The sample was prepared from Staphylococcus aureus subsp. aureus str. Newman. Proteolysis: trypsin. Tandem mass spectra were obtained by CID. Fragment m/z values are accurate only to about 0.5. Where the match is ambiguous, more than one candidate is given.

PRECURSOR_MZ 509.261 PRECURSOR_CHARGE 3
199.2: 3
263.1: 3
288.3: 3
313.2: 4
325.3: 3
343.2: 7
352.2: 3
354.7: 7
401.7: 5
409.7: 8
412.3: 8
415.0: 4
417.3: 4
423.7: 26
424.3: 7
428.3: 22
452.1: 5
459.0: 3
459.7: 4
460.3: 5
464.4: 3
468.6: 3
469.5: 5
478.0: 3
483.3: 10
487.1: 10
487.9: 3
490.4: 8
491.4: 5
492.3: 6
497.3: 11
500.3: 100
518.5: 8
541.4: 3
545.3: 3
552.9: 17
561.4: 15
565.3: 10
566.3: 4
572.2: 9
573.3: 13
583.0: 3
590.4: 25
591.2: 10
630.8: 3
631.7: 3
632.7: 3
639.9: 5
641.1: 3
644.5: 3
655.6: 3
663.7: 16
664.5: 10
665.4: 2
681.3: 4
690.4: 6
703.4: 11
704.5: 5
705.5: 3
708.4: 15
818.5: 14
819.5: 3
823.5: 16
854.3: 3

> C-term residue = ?
Lysine, K.

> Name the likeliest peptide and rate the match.
RNMTSLDFAEITK - 0.99

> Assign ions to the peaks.
490.4: y4, 561.4: y5, 708.4: y6, 823.5: y7, 412.3: y7(2+), 590.4: b5, 703.4: b6, 352.2: b6(2+), 818.5: b7, 409.7: b7(2+), 483.3: b8(2+), 639.9: b11(2+), 572.2: b5-18, 573.3: b5-17, 591.2: b5 isotope, 704.5: b6 isotope, 819.5: b7 isotope

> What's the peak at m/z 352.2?
The ion b6(2+) accounts for m/z 352.2: the first 6 residues (RNMTSL), charge 2+.

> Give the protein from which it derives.
Large ribosomal subunit protein uL2 (rplB, A6QJ89), residues 14 to 26.

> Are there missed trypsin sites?
Yes; the enzyme missed 1, after R1.

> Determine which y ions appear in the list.
y4, y5, y6 and y7.